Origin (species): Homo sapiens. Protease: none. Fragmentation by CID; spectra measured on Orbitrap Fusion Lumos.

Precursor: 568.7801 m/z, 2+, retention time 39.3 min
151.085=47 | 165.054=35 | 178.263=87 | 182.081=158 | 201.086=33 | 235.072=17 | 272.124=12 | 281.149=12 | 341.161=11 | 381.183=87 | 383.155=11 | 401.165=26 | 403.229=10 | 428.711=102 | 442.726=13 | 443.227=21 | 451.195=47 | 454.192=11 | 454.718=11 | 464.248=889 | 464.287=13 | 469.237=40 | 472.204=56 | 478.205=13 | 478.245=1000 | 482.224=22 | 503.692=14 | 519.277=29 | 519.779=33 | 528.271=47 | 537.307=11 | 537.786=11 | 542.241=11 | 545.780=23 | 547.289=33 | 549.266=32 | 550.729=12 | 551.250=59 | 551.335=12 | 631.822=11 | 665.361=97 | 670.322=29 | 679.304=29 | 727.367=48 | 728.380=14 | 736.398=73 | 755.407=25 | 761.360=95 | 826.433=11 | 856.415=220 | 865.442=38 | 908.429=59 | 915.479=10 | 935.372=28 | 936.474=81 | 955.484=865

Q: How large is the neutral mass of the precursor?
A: Taking the proton mass 1.00728 off the m/z and then multiplying by 2 gives 1135.546 Da.

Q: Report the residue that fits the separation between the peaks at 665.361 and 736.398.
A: The observed gap, 71.037, agrees with the residue mass of alanine (A), 71.037.

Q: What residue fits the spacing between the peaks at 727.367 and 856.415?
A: Gap 129.048: glutamate (E), residue mass 129.043.

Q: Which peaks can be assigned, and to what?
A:
182.081  y1
201.086  b2
272.124  b3
281.149  y2
383.155  b4-H2O
401.165  b4
428.711  b8++
454.192  b5-H2O
469.237  b9-H2O++
472.204  b5
478.245  b9++
549.266  y4-NH3
665.361  y5
727.367  b7
736.398  y6
856.415  b8
865.442  y7
936.474  y8
955.484  b9

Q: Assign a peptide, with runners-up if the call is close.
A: AEAEAVREVY - very strong, 99%

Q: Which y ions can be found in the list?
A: y1, y2, y5, y6, y7 and y8.

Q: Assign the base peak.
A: It is b9++ at m/z 478.245: the first 9 residues (AEAEAVREV), charge 2+.

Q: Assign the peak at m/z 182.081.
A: At m/z 182.081: y1, corresponding to the last residue (Y), charge 1+.